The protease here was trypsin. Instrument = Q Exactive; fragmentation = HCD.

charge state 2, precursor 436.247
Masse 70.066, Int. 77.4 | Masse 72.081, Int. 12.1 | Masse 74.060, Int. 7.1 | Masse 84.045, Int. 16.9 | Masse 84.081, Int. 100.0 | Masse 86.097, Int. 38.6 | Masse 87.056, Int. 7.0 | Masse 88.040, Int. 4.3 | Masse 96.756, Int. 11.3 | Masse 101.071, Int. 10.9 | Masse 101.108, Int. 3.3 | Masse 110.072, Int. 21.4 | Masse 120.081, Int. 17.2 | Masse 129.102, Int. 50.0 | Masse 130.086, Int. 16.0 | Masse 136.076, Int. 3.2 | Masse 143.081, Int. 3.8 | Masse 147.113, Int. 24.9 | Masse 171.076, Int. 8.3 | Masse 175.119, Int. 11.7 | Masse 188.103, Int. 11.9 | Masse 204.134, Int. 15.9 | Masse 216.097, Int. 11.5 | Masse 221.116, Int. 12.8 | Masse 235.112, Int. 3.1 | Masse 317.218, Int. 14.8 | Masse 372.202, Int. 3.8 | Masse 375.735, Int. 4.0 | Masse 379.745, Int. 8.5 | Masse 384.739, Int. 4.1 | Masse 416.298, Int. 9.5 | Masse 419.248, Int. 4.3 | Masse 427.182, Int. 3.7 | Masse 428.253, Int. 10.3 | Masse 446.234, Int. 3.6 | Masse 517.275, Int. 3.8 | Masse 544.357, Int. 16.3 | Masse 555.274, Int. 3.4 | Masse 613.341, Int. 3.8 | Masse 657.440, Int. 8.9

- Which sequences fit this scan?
  * KPDVDIGK (0.95)

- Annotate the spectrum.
  84.081 -> Imm-K-NH3 | 70.066 -> Imm-P | 129.102 -> y1-H2O+ | 86.097 -> Imm-L/I | 147.113 -> y1+ | 130.086 -> y1-NH3+ | 204.134 -> y2+ | 317.218 -> y3+ | 72.081 -> Imm-V | 88.040 -> Imm-D | 372.202 -> y7++ | 427.182 -> int. PDVD | 555.274 -> b5+ | 101.108 -> a1+

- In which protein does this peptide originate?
  Calnexin (TRIADDRAFT_50321, B3RYH9, Trichoplax adhaerens), residues 145 to 152.